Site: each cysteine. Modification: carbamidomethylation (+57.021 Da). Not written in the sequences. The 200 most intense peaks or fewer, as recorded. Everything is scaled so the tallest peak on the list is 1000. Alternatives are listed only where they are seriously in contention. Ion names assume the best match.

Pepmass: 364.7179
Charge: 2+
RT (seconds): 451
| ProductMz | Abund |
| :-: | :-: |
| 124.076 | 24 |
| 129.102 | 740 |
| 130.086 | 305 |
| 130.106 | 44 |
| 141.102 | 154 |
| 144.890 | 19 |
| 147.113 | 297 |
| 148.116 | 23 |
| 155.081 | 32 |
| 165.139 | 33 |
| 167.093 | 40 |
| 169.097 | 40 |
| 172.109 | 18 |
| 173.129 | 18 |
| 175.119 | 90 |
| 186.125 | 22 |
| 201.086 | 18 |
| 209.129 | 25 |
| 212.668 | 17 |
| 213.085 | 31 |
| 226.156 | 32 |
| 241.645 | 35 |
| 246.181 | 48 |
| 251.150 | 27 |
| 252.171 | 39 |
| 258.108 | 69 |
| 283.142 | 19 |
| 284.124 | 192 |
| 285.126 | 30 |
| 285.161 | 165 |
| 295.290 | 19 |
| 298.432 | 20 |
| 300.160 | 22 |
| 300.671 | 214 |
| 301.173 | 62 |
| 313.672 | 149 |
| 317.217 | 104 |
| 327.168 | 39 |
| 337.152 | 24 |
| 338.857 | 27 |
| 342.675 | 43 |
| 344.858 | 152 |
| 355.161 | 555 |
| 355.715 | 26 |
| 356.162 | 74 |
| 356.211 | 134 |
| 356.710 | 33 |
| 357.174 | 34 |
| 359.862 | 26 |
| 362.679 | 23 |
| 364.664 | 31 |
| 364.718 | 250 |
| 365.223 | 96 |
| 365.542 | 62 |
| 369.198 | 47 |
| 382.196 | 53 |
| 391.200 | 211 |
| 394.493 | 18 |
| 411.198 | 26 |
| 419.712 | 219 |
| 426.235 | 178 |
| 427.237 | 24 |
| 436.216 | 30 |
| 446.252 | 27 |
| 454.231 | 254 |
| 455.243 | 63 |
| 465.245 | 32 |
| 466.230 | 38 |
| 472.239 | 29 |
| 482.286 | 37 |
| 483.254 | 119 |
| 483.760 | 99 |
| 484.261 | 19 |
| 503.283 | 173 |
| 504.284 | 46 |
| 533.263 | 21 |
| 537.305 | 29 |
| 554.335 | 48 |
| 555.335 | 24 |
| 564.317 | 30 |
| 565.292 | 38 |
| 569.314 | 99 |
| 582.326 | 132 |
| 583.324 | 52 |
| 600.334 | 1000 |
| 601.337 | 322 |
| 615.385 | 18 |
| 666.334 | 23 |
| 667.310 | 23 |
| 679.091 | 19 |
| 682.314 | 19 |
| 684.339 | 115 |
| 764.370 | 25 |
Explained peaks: 129.102 = y1-H2O, 130.086 = y1-NH3, 130.106 = y1-H2O iso1, 147.113 = y1, 148.116 = y1 iso1, 209.129 = b2-NH3, 226.156 = b2, 246.181 = y2, 258.108 = int. DAA, 284.124 = int. PDA, 285.126 = int. PDA iso1, 300.671 = y6++, 301.173 = y6++ iso1, 317.217 = y3, 355.161 = int. PDAA, 355.715 = precursor-H2O++, 356.162 = int. PDAA iso1, 357.174 = int. DAAV, 364.718 = precursor++, 365.223 = precursor++ iso1, 454.231 = int. PDAAV, 465.245 = b5-H2O, 466.230 = b5-NH3, 483.254 = b5, 484.261 = b5 iso1, 503.283 = y5, 504.284 = y5 iso1, 564.317 = b6-H2O, 565.292 = b6-NH3, 582.326 = b6, 583.324 = b6 iso1, 600.334 = y6, 601.337 = y6 iso1
Ranking:
#1 KPDAAVK | 70%
Neutral mass: 727.421 Da

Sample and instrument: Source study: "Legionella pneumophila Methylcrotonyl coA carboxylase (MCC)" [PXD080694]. The study's record names Legionella pneumophila subsp. pneumophila and Legionella pneumophila subsp. pneumophila str. Philadelphia 1. The sample: strain: Philadelphia 1 (ATCC 33152); extract: StrepXT affinity purification, SDS-PAGE gel band. Proteins were proteolysed with trypsin. Instrument: Orbitrap Exploris 240.